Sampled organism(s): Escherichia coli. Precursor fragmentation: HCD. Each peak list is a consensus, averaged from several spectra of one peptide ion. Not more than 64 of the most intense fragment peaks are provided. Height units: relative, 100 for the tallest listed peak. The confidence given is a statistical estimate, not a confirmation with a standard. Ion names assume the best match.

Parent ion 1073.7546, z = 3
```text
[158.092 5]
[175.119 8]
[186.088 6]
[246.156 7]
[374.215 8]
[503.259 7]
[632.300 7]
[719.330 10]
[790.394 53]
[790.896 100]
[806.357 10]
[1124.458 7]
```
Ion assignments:
y6 719.330
y7 806.357
y1 175.119
y3 374.215
y4 503.259
y5 632.300
y10 1124.458
y2 246.156
b2 186.088
a2 158.092
Best match: NASNDGSEGMLGAGTGM(ox)DANGGN(deam)GNM(ox)SSEEQAR (25%); NASNDGSEGM(ox)LGAGTGMDAN(deam)GGNGNM(ox)SSEEQAR (25%); NASNDGSEGMLGAGTGM(ox)DAN(deam)GGNGNM(ox)SSEEQAR (25%); NASNDGSEGM(ox)LGAGTGM(ox)DAN(deam)GGNGNMSSEEQAR (5%)